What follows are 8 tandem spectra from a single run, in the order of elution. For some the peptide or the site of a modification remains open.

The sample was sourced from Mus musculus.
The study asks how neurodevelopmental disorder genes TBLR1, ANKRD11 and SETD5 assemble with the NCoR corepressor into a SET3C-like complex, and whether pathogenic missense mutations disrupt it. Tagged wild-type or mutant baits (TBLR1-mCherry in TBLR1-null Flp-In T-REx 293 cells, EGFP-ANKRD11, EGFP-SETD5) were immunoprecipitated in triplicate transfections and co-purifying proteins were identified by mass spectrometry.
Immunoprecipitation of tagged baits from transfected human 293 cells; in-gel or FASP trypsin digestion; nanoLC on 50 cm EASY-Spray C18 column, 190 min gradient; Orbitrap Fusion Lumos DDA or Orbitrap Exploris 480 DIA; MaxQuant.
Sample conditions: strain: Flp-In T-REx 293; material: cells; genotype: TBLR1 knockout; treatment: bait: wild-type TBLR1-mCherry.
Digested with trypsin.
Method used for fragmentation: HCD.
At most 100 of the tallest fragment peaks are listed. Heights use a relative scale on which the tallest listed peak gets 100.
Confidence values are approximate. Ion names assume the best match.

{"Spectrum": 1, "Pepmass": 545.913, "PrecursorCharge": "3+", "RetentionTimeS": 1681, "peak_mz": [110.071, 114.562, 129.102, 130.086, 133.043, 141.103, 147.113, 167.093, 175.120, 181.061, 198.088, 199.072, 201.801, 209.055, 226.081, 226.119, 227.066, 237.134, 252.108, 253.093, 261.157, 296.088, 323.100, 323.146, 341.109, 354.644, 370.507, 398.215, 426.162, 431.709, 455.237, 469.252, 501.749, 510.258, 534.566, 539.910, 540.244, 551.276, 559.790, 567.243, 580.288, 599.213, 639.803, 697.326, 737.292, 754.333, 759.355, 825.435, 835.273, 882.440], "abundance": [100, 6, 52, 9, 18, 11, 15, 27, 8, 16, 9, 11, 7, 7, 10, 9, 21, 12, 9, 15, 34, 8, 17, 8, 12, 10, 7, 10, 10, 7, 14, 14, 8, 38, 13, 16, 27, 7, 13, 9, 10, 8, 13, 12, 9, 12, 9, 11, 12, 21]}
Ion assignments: 147.113 (y1 +K); 261.157 (y2 +N); 398.215 (y3 +H); 469.252 (y4 +A); 882.440 (y7 +D[Carbamidomethyl]LQ); 510.258 (y8++ +H); 559.790 (y9++ +V); 639.803 (y10++ +C[Carbamidomethyl]); 754.333 (y12++ +DN); 129.102 (y1-H2O); 130.086 (y1-NH3); 580.288 (y5-NH3); 551.276 (y9-NH3++); 226.081 (b2-H2O); 227.066 (b2-NH3); 341.109 (b3-NH3); 539.910 (precursor-H2O+++); 540.244 (precursor-NH3+++); 237.134 (VH internal); 252.108 (HN internal); 323.146 (AHN internal); 110.071 (immonium H); 133.043 (immonium C(cam))
Best match: QDNC[Carbamidomethyl]VHD[Carbamidomethyl]LQAHNK
Assignment confidence: 50%
Next best: QDNC[Carbamidomethyl]VH[Carbamidomethyl]DLQAHNK (25%)
Localization is not certain.

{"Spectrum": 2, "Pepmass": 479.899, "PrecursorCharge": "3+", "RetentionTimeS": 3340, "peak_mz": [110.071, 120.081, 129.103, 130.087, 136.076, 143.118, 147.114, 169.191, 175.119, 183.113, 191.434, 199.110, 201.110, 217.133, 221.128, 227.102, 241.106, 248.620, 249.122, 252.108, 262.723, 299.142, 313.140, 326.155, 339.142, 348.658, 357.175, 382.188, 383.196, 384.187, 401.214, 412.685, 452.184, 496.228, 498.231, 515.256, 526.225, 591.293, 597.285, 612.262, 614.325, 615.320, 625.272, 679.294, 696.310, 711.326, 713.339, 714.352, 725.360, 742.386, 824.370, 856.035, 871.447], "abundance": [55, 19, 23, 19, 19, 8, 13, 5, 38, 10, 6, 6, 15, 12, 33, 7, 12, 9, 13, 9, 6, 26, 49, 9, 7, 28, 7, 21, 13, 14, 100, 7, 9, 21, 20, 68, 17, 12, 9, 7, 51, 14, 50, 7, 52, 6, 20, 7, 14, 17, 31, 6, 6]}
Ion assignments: 175.119 (y1 +R); 401.214 (y3 +PE); 201.110 (y3++); 515.256 (y4 +N); 614.325 (y5 +V); 742.386 (y6 +Q); 597.285 (y10++); 382.188 (b3 +[Delta:H(2)C(2)]-AFH); 496.228 (b4 +N); 248.620 (b4++); 625.272 (b5 +E); 313.140 (b5++); 696.310 (b6 +A); 348.658 (b6++); 824.370 (b7 +Q); 412.685 (b7++); 384.187 (y3-NH3); 498.231 (y4-NH3); 725.360 (y6-NH3); 217.133 (a2); 227.102 (PE internal); 252.108 (HN internal); 110.071 (immonium H); 120.081 (immonium F)
Best match: [Delta:H(2)C(2)]-AFHNEAQVNPER
Assignment confidence: 90%
Explained intensity: 67%
Organism: Mus musculus
Residues whose order the peaks leave open: A1-F2, P10-E11

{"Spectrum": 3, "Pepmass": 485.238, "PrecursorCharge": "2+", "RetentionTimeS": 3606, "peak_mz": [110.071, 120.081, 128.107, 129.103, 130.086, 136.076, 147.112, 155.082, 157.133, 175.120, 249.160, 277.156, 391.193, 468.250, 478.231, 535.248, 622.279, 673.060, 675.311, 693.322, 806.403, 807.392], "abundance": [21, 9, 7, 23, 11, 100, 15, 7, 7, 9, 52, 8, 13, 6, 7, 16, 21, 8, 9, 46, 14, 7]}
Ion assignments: 147.112 (y1 +K); 391.193 (y3 +FD[Dehydrated]); 478.231 (y4 +S); 535.248 (y5 +G); 622.279 (y6 +S); 693.322 (y7 +A); 806.403 (y8 +L); 277.156 (b2 +YL); 129.103 (y1-H2O); 130.086 (y1-NH3); 675.311 (y7-H2O); 249.160 (a2); 120.081 (immonium F); 136.076 (immonium Y)
Best match: YLASGSFD[Dehydrated]K
Assignment confidence: 70%
Next best: YLASGS[Dehydrated]FDK (15%)
Localization is not certain.

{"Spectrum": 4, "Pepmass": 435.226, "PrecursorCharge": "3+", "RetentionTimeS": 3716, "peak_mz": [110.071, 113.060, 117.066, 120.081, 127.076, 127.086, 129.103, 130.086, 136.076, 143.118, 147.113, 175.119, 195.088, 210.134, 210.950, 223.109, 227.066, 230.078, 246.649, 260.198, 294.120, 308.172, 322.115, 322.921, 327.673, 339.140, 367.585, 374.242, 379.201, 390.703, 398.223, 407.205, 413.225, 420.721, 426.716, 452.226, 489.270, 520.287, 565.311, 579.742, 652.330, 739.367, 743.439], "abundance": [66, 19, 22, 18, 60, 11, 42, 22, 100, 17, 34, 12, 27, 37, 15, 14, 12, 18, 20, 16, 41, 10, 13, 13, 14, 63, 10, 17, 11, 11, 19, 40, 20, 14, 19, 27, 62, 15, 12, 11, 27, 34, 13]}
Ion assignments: 147.113 (y1 +K); 260.198 (y2 +I); 374.242 (y3 +N); 489.270 (y4 +D); 739.367 (y6 +SY); 339.140 (b3 +[Carbamidomethyl]-SGH); 452.226 (b4 +I); 565.311 (b5 +L); 129.103 (y1-H2O); 130.086 (y1-NH3); 117.066 (a1); 195.088 (GH internal); 230.078 (DN internal); 308.172 (GHI internal); 110.071 (immonium H); 136.076 (immonium Y)
Best match: [Carbamidomethyl]-SGHILSYDNIK
Assignment confidence: 60%
Next best: SGH[Carbamidomethyl]ILSYDNIK (10%)
Localization is not certain.

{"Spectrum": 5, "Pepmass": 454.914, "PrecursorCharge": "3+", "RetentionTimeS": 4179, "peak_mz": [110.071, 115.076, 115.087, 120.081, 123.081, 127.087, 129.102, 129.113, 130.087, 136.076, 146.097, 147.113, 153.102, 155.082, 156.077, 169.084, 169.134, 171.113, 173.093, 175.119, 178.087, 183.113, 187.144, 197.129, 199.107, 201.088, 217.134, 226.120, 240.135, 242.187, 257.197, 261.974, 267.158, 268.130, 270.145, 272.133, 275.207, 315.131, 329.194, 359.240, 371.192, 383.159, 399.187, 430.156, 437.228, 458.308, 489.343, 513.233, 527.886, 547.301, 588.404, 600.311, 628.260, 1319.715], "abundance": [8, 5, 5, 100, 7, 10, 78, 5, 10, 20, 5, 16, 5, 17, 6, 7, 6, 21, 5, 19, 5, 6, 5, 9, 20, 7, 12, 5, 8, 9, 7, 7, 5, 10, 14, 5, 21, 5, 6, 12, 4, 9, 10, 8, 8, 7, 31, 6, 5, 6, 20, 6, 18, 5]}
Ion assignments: 147.113 (y1 +K); 275.207 (y2 +K); 489.343 (y4 +TL); 588.404 (y5 +V); 547.301 (y9++); 199.107 (b2 +[Delta:H(2)C(2)]-TA); 270.145 (b3 +A); 399.187 (b4 +E); 513.233 (b5 +N); 628.260 (b6 +D); 129.102 (y1-H2O); 130.087 (y1-NH3); 257.197 (y2-H2O); 359.240 (y6-H2O++); 600.311 (b11-NH3++); 171.113 (a2); 371.192 (a4); 173.093 (AE-CO internal); 201.088 (AE internal); 242.187 (LK internal); 315.131 (AEN internal); 430.156 (AEND internal); 120.081 (immonium F)
Best match: [Delta:H(2)C(2)]-TAAENDFVTLKK
Assignment confidence: 85%
Explained intensity: 64%
Organism: Homo sapiens
Residues whose order the peaks leave open: T1-A2, T9-L10

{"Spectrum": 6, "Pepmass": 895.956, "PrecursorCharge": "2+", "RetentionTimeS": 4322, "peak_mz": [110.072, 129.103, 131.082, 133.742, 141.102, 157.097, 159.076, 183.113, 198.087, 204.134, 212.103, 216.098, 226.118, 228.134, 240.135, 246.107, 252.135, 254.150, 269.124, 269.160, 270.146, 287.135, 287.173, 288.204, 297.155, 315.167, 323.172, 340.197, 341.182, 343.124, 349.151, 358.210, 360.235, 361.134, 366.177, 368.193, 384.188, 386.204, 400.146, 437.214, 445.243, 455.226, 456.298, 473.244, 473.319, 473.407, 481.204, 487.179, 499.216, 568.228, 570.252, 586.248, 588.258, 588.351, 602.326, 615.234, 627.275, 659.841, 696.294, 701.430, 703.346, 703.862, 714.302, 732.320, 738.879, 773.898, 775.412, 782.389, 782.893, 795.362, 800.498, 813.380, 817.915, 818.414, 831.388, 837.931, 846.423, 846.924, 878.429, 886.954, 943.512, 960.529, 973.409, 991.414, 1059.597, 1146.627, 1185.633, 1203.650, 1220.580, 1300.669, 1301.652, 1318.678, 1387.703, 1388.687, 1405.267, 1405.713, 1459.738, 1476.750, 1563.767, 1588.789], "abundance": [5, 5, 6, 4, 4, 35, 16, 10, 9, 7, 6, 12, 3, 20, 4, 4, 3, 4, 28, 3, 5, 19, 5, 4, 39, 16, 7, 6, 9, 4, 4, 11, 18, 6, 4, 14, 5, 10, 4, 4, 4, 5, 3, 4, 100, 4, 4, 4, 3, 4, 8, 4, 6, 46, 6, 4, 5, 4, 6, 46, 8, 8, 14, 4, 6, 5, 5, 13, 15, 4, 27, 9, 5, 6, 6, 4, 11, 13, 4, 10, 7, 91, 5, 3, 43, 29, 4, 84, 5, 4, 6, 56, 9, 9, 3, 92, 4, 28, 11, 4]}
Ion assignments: none
Best match: no confident match

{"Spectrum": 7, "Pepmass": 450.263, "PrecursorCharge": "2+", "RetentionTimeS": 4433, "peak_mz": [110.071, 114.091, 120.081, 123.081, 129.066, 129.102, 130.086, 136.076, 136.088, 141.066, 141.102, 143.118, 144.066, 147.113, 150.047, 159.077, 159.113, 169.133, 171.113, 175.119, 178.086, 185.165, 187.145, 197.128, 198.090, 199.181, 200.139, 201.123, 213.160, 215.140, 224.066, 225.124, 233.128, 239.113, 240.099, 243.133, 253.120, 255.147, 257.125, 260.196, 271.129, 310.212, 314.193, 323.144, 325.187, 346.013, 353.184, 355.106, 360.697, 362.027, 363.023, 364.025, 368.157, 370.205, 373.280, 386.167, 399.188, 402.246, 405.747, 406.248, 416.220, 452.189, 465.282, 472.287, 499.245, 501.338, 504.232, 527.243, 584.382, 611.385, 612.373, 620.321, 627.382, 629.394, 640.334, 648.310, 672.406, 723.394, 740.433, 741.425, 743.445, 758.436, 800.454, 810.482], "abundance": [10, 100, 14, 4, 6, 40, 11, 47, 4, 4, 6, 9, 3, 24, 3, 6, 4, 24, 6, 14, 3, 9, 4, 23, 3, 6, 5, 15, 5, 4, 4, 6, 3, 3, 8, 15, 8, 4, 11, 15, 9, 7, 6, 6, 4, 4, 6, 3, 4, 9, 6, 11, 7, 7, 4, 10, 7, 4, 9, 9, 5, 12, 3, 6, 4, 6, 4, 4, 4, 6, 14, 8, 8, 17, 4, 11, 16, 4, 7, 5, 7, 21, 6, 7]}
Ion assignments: 147.113 (y1 +K); 260.196 (y2 +L); 373.280 (y3 +I); 501.338 (y4 +Q); 629.394 (y5 +Q); 758.436 (y6 +E); 271.129 (b2 +[Acetyl]-VE); 399.188 (b3 +Q); 527.243 (b4 +Q); 640.334 (b5 +I); 129.102 (y1-H2O); 130.086 (y1-NH3); 612.373 (y5-NH3); 740.433 (y6-H2O); 741.425 (y6-NH3); 253.120 (b2-H2O); 114.091 (a1); 243.133 (a2); 368.157 (EQQ-H2O internal); 370.205 (QQI internal); 386.167 (EQQ internal)
Best match: [Acetyl]-VEQQILK
Assignment confidence: 85%
Chemical formula: C40H70N10O13
Explained intensity: 41%
Organism: Mus musculus
Residues whose order the peaks leave open: none

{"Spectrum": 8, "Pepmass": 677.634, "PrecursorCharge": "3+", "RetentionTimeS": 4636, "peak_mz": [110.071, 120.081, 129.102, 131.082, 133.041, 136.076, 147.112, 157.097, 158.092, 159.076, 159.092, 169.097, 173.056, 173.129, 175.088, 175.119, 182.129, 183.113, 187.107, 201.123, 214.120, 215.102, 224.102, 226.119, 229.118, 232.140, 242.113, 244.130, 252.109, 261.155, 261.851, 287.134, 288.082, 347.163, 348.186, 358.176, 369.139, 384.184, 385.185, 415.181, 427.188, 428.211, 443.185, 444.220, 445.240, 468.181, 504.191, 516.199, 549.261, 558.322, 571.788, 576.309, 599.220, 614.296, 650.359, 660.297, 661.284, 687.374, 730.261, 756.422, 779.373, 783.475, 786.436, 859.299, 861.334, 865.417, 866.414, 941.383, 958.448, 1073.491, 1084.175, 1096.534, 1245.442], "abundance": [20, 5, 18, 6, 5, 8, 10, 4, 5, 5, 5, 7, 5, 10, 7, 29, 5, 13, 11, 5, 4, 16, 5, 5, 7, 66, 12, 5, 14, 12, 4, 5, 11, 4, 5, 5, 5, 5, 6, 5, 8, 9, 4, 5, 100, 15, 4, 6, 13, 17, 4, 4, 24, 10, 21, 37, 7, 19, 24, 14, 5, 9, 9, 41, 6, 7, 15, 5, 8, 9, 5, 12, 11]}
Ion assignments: 147.112 (y1 +K); 261.155 (y2 +N); 131.082 (y2++); 348.186 (y3 +S); 445.240 (y4 +P); 558.322 (y5 +I); 687.374 (y6 +E); 786.436 (y7 +V); 1073.491 (y10 +DGD); 252.109 (b2 +NH); 468.181 (b4 +TD); 599.220 (b5 +M); 730.261 (b6 +M); 859.299 (b7 +E); 1245.442 (b11); 129.102 (y1-H2O); 244.130 (y2-NH3); 428.211 (y4-NH3); 214.120 (y4-H2O++); 173.056 (DG internal); 187.107 (VD-CO internal); 201.123 (EV-CO internal); 215.102 (VD internal); 229.118 (EV internal); 288.082 (DGD internal); 110.071 (immonium H)
Best match: NHTDMMEVDGDVEIPSNK
Assignment confidence: 99%
Chemical formula: C82H131N23O33S2
Explained intensity: 49%
Organism: Mus musculus
Residues whose order the peaks leave open: N1-H2, T3-D4, D9-D11